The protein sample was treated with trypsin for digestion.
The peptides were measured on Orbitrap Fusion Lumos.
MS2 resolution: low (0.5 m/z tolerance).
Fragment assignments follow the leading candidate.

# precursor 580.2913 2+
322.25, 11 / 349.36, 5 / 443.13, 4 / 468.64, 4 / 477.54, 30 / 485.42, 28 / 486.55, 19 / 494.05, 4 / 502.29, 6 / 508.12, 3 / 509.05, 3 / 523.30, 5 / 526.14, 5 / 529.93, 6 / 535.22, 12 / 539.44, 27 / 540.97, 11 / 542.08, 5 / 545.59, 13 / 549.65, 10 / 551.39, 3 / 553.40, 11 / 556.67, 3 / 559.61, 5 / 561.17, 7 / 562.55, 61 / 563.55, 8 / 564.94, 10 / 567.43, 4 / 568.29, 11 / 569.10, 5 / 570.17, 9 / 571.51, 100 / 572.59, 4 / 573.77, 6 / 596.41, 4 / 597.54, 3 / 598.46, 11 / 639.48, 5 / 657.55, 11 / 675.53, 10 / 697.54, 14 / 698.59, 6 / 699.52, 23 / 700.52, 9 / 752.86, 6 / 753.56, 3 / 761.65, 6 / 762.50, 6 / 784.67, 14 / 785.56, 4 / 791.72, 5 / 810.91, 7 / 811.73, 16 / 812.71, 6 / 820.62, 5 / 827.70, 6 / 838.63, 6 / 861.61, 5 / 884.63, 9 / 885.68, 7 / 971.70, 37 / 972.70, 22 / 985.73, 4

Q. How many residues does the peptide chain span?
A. It has 10 residues.

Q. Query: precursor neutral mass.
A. Subtract 1.00728 from the m/z and multiply the result by 2: 1158.568 Da.

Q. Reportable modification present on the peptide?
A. Modifications to report: none.

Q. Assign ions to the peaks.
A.
m/z 322.25: y2+ +FR
m/z 485.42: y3+ +Y
m/z 598.46: y4+ +L
m/z 699.52: y5+ +T
m/z 884.63: y7+ +GQ
m/z 971.70: y8+ +S
m/z 529.93: y9++ +S
m/z 562.55: b6+
m/z 675.53: b7+ +L
m/z 838.63: b8+ +Y
m/z 985.73: b9+ +F
m/z 477.54: y8-H2O++
m/z 657.55: b7-H2O+
m/z 820.62: b8-H2O+
m/z 571.51: prec-H2O++
m/z 563.55: b6+ 13C
m/z 700.52: y5+ 13C
m/z 885.68: y7+ 13C
m/z 972.70: y8+ 13C

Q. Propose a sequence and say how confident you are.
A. TSSGQTLYFR
Estimated confidence: almost certain, 99%

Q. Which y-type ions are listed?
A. y2, y3, y4, y5, y7, y8 and y9.

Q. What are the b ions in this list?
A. b6, b7, b8 and b9.

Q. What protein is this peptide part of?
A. Pectin acetylesterase (SELMODRAFT_271371, D8S7I0), residues 170 to 179; number of other genes with the same peptide: 1.

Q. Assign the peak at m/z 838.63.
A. Ion b8+ is the peak at m/z 838.63: the first 8 residues (TSSGQTLY), charge 1+.